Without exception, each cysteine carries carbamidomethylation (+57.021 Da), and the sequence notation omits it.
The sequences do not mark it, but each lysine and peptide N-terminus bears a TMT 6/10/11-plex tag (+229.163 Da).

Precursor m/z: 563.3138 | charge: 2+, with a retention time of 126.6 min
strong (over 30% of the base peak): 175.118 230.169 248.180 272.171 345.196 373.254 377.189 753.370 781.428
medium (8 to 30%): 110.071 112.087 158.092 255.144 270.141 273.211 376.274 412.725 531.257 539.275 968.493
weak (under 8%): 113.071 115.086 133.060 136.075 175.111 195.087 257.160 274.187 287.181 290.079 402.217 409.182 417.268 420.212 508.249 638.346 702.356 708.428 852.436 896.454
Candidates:
1) N[+0.9840]GHVDVVR	99%
Modifications: deamidation on N1 | Formula: C45[13C]4H81N14[15N]O15 | Share of listed intensity explained: 70% | Bonds covered: 7 of 7 | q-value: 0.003 | Source protein: Heterokaryon incompatibility domain-containing protein (CHLRE_05g245500v5, A0A2K3DS71) | Location: 1104-1111 | Precursor neutral mass: 1124.613 Da
Annotated peaks: 110.071 imm(H), 112.087 imm(R-NH3), 158.092 y1-NH3, 175.118 y1, 195.087 int GH, 230.169 whole tag, 257.160 y2-NH3, 274.187 y2, 345.196 b1, 373.254 y3, 377.189 b5 2+, 402.217 b2, 409.182 int GHVD, 539.275 b3, 638.346 b4, 753.370 b5, 781.428 y7, 852.436 b6

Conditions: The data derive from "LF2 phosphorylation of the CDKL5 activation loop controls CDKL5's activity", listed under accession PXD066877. Sample origin: Chlamydomonas reinhardtii. Conditions of this sample: method: TMT 6-plex, Q Exactive Plus. For digestion, trypsin was used. Fragment ions were generated by HCD.